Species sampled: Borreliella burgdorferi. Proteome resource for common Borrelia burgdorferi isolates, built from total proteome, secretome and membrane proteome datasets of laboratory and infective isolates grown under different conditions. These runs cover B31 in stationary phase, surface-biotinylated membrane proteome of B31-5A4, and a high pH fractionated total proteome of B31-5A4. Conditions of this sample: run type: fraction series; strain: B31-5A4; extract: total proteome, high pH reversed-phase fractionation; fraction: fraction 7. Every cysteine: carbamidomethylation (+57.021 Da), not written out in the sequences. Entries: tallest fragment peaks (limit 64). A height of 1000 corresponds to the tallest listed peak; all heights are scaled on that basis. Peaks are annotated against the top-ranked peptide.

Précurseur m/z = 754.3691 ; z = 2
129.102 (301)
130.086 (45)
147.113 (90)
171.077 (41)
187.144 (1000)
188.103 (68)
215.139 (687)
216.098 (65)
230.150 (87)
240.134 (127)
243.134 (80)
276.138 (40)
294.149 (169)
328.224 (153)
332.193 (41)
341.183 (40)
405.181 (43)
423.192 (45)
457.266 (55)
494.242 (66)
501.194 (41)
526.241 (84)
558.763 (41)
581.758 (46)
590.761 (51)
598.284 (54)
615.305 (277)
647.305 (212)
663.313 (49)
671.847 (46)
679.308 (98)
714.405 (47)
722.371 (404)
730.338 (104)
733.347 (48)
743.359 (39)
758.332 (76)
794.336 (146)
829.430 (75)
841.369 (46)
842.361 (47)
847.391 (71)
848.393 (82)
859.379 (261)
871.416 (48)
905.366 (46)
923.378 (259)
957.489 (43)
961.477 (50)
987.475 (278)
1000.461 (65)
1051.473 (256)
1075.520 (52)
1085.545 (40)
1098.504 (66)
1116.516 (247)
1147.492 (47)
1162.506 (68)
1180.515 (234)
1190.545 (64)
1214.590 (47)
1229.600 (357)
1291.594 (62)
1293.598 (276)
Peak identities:
129.102	y1-H2O
130.086	y1-NH3
147.113	y1
187.144	a2
215.139	b2
230.150	y2-CH4SO
243.134	internal LE
276.138	y2-H2O
294.149	y2
328.224	b3
405.181	y3-H2O
423.192	y3
457.266	b4
494.242	y8-CH4SO^2
501.194	internal EDQQ
526.241	y8^2
558.763	y9-CH4SO^2
581.758	y9-H2O^2
590.761	y9^2
615.305	y5-CH4SO
647.305	y10^2
679.308	y5
714.405	b6
722.371	precursor-CH4SO^2
730.338	y6-CH4SO
794.336	y6
829.430	b7
859.379	y7-CH4SO
905.366	y7-H2O
923.378	y7
957.489	b8
987.475	y8-CH4SO
1051.473	y8
1085.545	b9
1116.516	y9-CH4SO
1162.506	y9-H2O
1180.515	y9
1214.590	b10
1229.600	y10-CH4SO
1293.598	y10
Call: TILEKEDQQEM(ox)K (0.99)
PTMs: oxidation on M11
Elemental formula: C62H106N16O25S
Calculated monoisotopic mass: 1506.7236 Da
Precursor mass error: +0.0 ppm
Explained intensity: 83%
Cleavages seen: 10 of 11
Stretches of unproven order: T1-I2